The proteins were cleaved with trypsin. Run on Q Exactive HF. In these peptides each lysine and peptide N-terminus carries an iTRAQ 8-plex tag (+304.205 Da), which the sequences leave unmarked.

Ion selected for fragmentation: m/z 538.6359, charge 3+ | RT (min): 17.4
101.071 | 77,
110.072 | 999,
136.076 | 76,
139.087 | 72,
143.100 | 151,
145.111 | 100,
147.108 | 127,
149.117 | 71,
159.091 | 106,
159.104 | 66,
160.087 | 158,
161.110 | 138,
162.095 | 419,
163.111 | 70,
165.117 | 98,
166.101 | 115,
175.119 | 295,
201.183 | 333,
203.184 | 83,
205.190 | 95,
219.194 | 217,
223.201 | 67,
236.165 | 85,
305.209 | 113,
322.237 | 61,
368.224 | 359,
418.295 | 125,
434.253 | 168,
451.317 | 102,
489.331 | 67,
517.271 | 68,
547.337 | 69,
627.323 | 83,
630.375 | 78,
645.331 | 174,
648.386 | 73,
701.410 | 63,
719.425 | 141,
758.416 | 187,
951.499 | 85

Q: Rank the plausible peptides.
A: ELTAHLQEVNR [almost certain]

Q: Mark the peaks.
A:
101.07 → Q immonium
110.07 → H immonium
175.12 → y1
434.25 → b1
517.27 → y4
547.34 → b2
627.32 → y5-18
630.38 → b3-18
645.33 → y5
648.39 → b3
701.41 → b4-18
719.43 → b4
758.42 → y6

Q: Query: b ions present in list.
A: b1, b2, b3 and b4.

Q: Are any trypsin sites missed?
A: Missed cleavages: none.